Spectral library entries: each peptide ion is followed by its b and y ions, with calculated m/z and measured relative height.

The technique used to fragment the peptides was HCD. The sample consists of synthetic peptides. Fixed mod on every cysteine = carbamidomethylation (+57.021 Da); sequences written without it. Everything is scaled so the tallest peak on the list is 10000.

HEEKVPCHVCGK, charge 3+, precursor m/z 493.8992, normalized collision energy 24
267.11	2094 [b2]
312.16	3235 [b5++]
429.19	10000 [y7++]
440.70	1136 [b7++]
463.23	1709 [y4]
524.25	1794 [b4]
558.77	2174 [b9++]
600.29	1456 [y5]
607.29	2639 [y10++]
623.31	1584 [b5]
638.78	1660 [b10++]
671.82	5547 [y11++]
857.38	5010 [y7]

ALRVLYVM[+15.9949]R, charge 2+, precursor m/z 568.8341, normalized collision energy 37
175.12	10000 [y1]
185.13	3604 [b2]
277.19	291 [b5++]
322.15	263 [y2]
341.23	4514 [b3]
358.73	391 [b6++]
408.26	168 [b7++]
421.22	213 [y3]
440.30	971 [b4]
476.77	303 [y7++]
553.38	3755 [b5]
584.29	953 [y4]
697.37	1075 [y5]
716.45	8169 [b6]
815.51	6470 [b7]
962.55	431 [b8]

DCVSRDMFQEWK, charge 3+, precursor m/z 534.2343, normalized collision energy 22
147.11	327 [y1]
276.06	2571 [b2]
309.64	186 [b5++]
333.19	531 [y2]
367.15	228 [b6++]
369.18	457 [y5++]
375.13	261 [b3]
432.67	144 [b7++]
462.23	263 [y3]
492.22	317 [y7++]
570.27	261 [y8++]
590.29	759 [y4]
613.78	4587 [y9++]
663.32	10000 [y10++]
733.29	256 [b6]
737.36	987 [y5]
743.33	504 [y11++]
864.33	322 [b7]
983.43	96 [y7]

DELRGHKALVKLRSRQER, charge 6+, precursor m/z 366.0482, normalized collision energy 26
175.12	468 [y1]
245.08	710 [b2]
315.52	694 [y7+++]
358.22	4895 [y8+++]
391.24	5601 [y9+++]
428.93	4705 [y10+++]
452.61	10000 [y11+++]
495.31	2313 [y12+++]
586.35	262 [y9++]
678.42	172 [y11++]

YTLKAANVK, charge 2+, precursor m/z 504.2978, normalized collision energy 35
147.11	10000 [y1]
216.13	1064 [y4++]
246.18	1083 [y2]
265.12	4690 [b2]
315.70	1160 [y6++]
372.24	3721 [y7++]
422.77	7466 [y8++]
431.26	3083 [y4]
502.30	8804 [y5]
630.39	7788 [y6]
743.48	6748 [y7]
762.41	2281 [b7]
844.53	1912 [y8]

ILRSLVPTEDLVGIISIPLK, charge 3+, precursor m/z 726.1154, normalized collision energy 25
147.11	309 [y1]
227.18	181 [b2]
260.20	152 [y2]
341.73	39 [b6++]
357.25	4595 [y3]
383.28	171 [b3]
390.26	208 [b7++]
392.27	140 [y7++]
440.78	197 [b8++]
470.33	2566 [y4]
505.31	282 [b9++]
526.86	75 [y10++]
557.37	2137 [y5]
562.82	4832 [b10++]
583.39	380 [b5]
619.36	5005 [b11++]
648.89	59 [y12++]
668.90	1948 [b12++]
670.45	3628 [y6]
682.46	5410 [b6]
697.41	2507 [b13++]
747.94	1165 [y14++]
753.95	1650 [b14++]
783.53	1688 [y7]
810.49	462 [b15++]
840.56	10000 [y8]
854.01	475 [b16++]
854.02	475 [y16++]
880.56	301 [b8]
910.55	161 [b17++]
939.62	3096 [y9]
1009.60	337 [b9]
1052.71	243 [y10]
1124.63	2355 [b10]
1167.73	305 [y11]
1237.72	1653 [b11]
1296.78	138 [y12]
1336.78	224 [b12]
1393.80	467 [b13]
1506.89	99 [b14]

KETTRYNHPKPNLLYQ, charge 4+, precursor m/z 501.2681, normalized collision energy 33
147.08	10000 [y1]
258.14	284 [b2]
310.14	1830 [y2]
390.21	88 [b6++]
419.22	100 [b10+++]
447.23	253 [b7++]
460.24	146 [b4]
489.59	124 [b12+++]
515.76	1716 [b8++]
527.28	1028 [b13+++]
564.28	481 [b9++]
564.98	464 [b14+++]
582.31	469 [y14+++]
619.33	281 [b15+++]
625.32	206 [y15+++]
628.33	891 [b10++]
676.86	253 [b11++]
733.88	236 [b12++]
790.42	459 [b13++]
846.96	451 [b14++]
872.96	228 [y14++]
893.45	191 [b7]
1030.51	619 [b8]

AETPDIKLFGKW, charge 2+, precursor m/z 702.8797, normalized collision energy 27
201.09	7236 [b2]
205.10	1913 [y1]
302.13	3242 [b3]
333.19	1069 [y2]
390.21	942 [y3]
446.28	555 [y7++]
514.21	268 [b5]
537.28	1455 [y4]
552.32	10000 [y9++]
600.83	723 [b11++]
602.84	8306 [y10++]
627.30	521 [b6]
650.37	1456 [y5]
667.36	627 [y11++]
778.46	1432 [y6]
868.48	768 [b8]
891.55	1659 [y7]
1006.57	888 [y8]
1015.55	1000 [b9]
1072.57	610 [b10]
1103.62	8228 [y9]
1200.66	979 [b11]
1204.67	2017 [y10]

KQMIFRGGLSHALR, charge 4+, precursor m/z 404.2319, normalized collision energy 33
175.12	4888 [y1]
180.12	45 [y3++]
195.12	173 [y5+++]
248.65	4377 [y4++]
257.16	253 [b2]
288.20	3127 [y2]
292.17	1642 [y5++]
322.86	74 [y9+++]
348.71	158 [y6++]
359.24	10000 [y3]
371.88	412 [y10+++]
377.22	151 [y7++]
388.20	186 [b3]
402.73	48 [b6++]
405.73	670 [y8++]
409.58	1003 [y11+++]
419.23	108 [b11+++]
453.26	1815 [y12+++]
459.75	271 [b8++]
480.60	55 [b13+++]
483.78	706 [y9++]
495.94	148 [y13+++]
496.30	2469 [y4]
501.29	130 [b4]
516.29	374 [b9++]
557.32	3835 [y10++]
559.81	501 [b10++]
583.33	1447 [y5]
613.86	4873 [y11++]
648.35	78 [b5]
679.38	1417 [y12++]
696.42	110 [y6]
753.44	81 [y7]
810.46	433 [y8]
918.50	61 [b8]